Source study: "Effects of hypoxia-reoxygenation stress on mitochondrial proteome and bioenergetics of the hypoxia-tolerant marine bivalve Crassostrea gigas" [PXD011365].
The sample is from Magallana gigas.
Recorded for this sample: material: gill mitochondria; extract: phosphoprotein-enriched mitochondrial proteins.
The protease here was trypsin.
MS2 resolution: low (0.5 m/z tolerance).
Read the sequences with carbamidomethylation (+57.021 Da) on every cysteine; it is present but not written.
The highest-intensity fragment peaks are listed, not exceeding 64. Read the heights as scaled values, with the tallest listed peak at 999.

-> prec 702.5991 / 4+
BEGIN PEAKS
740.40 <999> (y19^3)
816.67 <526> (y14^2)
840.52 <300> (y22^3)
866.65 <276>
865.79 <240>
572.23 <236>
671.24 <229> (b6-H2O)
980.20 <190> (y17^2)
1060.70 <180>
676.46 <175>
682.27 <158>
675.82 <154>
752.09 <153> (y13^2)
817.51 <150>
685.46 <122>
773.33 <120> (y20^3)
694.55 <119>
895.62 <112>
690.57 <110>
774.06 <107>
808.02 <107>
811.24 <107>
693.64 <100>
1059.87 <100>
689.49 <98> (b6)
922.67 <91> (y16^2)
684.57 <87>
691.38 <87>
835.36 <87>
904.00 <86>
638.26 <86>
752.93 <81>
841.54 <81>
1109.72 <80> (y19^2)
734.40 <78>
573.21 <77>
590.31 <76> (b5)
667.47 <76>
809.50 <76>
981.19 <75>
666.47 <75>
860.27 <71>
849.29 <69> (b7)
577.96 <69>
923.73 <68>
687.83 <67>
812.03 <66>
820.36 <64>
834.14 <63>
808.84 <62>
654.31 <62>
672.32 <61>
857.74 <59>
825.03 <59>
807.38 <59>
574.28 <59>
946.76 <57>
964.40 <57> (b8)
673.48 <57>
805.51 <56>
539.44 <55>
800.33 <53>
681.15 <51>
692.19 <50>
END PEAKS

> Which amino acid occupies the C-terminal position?
K, that is, lysine.

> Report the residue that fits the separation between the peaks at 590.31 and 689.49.
Measured gap 99.18 versus residue mass 99.07: a match to valine (V).

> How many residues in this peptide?
24 residues in total.

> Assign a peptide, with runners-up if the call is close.
ECSNVVCDLVENLDLSHVHVEVLK (0.99)

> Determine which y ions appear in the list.
y13, y14, y16, y17, y19, y20 and y22.

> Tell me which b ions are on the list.
b5, b6, b7 and b8.

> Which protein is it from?
CABIT domain-containing protein (A0A8W8IG18), residues 253 to 276.

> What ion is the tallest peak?
mz=740.40; ion=y19^3; description=the last 19 residues (VCDLVENLDLSHVHVEVLK), charge 3+